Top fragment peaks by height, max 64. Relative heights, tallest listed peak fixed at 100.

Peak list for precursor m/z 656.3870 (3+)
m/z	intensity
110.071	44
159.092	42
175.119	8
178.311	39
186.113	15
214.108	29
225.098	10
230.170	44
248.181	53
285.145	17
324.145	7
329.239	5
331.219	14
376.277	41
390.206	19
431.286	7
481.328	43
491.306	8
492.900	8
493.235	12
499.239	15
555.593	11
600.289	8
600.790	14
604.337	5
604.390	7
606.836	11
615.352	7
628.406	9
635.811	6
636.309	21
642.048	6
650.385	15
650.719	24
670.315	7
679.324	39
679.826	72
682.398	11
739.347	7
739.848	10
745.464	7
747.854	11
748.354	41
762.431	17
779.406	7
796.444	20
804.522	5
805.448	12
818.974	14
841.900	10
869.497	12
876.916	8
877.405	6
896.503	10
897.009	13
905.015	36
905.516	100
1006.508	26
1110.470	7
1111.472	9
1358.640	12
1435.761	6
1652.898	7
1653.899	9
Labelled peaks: whole tag (230.170), b(1) (331.219), y(1) (376.277), y(4) 2+ (481.328), y(2) (491.306), b(3) (604.337), y(3) (604.390), precursor-H2O 3+ (650.385), precursor-NH3 3+ (650.719), y(9) 2+ (762.431), b(10) 2+ (796.444), y(10) 2+ (818.974), b(7) (1006.508)
Best hit: (+229.16)-TIC(+57.02)SSIDK(+229.16)LDK(+229.16)
Certainty: 99%
Molecular formula: C77[13C]12H154N17[15N]3O26S
Calculated monoisotopic mass: 1966.1377 Da
Mass error: +0.7 ppm
Share of listed intensity explained: 24%
Bond coverage: 7 of 10
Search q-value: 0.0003
Precursor neutral mass: 1966.139 Da
Order not shown by the fragments: S4-D7

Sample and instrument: Species: Arabidopsis thaliana. Conditions of this sample: strain: Col-4; material: seedlings; genotype: wild type; medium: half-strength Murashige and Skoog, 1% sucrose, agar; fraction: 5. Proteins were proteolysed with trypsin. MS2 spectra: HCD, acquired on Orbitrap Fusion Lumos.